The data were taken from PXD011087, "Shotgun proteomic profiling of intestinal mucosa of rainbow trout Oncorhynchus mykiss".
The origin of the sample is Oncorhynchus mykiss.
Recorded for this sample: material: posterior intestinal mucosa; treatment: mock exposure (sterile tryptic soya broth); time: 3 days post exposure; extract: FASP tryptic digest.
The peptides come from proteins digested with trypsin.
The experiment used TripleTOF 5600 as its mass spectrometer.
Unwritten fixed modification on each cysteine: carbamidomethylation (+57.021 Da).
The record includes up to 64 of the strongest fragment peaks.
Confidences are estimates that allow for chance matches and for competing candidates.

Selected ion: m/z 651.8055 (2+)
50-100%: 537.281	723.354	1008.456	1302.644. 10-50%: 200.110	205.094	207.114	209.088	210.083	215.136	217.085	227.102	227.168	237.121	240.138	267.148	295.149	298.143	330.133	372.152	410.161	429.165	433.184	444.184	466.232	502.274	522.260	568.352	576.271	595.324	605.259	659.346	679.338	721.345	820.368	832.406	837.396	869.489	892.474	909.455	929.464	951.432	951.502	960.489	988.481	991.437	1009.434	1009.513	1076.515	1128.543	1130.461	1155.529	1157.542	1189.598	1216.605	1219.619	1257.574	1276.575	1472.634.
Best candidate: FFGNNWAGAYR (0.99)
Modifications: none; Calculated monoisotopic mass: 1301.5942 Da; Precursor mass error: +1.8 ppm; Backbone bonds with an ion: 7 of 10; Neutral mass: 1301.596 Da; Order not shown by the fragments: G8-R11
Fragment ions: 267.148 -> a2, 295.149 -> b2, 433.184 -> internal-FGNN, 466.232 -> y4, 537.281 -> y5, 723.354 -> y6, 820.368 -> y7-NH3, 837.396 -> y7, 951.432 -> y8, 991.437 -> y9-NH3, 1008.456 -> y9, 1155.529 -> y10